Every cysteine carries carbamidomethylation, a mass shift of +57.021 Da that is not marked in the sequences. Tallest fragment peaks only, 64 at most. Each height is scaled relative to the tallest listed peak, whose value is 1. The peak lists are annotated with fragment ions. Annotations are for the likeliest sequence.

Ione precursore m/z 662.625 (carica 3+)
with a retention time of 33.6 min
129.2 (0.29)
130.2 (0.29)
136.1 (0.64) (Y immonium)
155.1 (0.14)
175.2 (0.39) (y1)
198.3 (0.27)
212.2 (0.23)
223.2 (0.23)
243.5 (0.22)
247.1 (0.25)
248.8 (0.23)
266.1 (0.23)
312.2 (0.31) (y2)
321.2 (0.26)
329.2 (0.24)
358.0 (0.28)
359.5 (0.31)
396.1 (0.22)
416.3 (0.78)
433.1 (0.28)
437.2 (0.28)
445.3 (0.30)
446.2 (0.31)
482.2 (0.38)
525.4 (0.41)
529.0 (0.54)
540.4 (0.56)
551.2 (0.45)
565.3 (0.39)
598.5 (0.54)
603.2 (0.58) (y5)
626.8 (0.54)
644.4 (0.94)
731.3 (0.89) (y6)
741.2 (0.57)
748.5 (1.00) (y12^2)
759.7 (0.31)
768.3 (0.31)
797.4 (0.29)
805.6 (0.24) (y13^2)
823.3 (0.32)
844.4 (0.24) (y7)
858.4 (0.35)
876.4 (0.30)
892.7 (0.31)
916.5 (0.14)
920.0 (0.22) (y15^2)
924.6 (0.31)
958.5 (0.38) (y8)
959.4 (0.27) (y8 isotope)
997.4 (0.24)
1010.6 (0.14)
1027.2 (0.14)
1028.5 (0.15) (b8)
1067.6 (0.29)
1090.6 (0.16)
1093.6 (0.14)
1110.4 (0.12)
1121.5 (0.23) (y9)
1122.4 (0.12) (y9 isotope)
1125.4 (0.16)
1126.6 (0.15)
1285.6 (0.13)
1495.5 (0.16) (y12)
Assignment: M(+15.99)TQNPNYYNLQGM(+15.99)SHR (99%)
Calculated mass: 1984.8520 Da | Intensity explained: 28% | Bonds covered: 10 of 15 | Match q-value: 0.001 | Protein match: Activating signal cointegrator 1 complex subunit 3 (snrnp200, B0S754) | Precursor neutral mass: 1984.853 Da

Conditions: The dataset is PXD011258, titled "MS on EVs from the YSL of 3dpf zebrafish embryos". The origin of the sample is Danio rerio. The sample: material: extracellular vesicles. Digestion protease: trypsin. Measured on LTQ Orbitrap (HCD). Fragment masses are of low resolution, good to about 0.5 m/z.